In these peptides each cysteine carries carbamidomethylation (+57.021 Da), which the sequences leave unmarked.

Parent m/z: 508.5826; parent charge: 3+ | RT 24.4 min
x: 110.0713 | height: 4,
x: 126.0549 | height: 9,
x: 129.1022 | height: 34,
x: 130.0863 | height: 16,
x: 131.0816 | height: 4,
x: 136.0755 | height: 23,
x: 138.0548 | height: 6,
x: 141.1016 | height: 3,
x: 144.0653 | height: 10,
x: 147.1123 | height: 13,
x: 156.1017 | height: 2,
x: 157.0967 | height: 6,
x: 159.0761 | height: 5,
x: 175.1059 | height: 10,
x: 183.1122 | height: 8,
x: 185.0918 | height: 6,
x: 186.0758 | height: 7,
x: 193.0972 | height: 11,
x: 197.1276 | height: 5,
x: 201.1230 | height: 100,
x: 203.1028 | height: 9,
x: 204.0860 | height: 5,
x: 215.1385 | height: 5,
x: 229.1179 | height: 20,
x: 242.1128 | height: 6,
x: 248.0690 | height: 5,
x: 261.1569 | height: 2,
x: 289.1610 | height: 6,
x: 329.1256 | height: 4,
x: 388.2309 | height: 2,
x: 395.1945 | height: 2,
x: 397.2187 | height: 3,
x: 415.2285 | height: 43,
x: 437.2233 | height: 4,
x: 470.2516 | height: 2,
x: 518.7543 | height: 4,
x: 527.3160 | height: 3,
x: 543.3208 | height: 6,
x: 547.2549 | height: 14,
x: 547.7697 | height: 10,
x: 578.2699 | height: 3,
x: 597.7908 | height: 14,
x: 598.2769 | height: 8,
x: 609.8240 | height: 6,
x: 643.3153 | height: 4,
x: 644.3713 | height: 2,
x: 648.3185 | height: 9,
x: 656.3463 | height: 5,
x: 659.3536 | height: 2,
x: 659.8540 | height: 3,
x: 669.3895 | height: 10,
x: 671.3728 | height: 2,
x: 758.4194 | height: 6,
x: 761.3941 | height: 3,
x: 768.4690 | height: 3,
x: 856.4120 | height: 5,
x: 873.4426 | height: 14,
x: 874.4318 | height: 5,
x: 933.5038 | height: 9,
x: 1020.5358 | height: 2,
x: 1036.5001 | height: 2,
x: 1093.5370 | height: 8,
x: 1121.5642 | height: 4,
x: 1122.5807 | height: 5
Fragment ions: 201.1230 [a2], 415.2285 [y4], 129.1022 [y1-H2O], 136.0755 [immonium Y], 229.1179 [b2], 130.0863 [y1-NH3], 597.7908 [y11²⁺], 873.4426 [y8], 147.1123 [y1], 175.1059 [int(TT-CO)], 203.1028 [int(TT)], 648.3185 [y12²⁺], 1093.5370 [y10], 543.3208 [y5], 185.0918 [int(TT-H2O)], 758.4194 [y7], 215.1385 [int(LT)], 159.0761 [int(TG)], 197.1276 [int(LT-H2O)], 856.4120 [y8-NH3], 437.2233 [y8²⁺], 131.0816 [y2²⁺], 518.7543 [y9²⁺], 397.2187 [y4-H2O], 1036.5001 [y9], 261.1569 [y2], 644.3713 [y6]
ID: DLTTGYDNTKPGNK (99%)
PTMs: none
Formula: C64H102N18O25
Theoretical neutral mass: 1522.7264 Da
Precursor mass error: -0.2 ppm
Matched intensity: 65%
Cleavages seen: 11 of 13
Species: Nasonia vitripennis

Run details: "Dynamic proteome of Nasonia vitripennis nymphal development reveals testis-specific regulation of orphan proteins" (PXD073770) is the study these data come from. The sample comes from Nasonia vitripennis. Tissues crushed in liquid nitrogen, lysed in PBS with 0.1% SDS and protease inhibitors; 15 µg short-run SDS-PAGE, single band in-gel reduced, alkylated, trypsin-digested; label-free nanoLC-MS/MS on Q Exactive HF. Peptides were produced with trypsin as the protease. Note that the instrument was Q Exactive HF.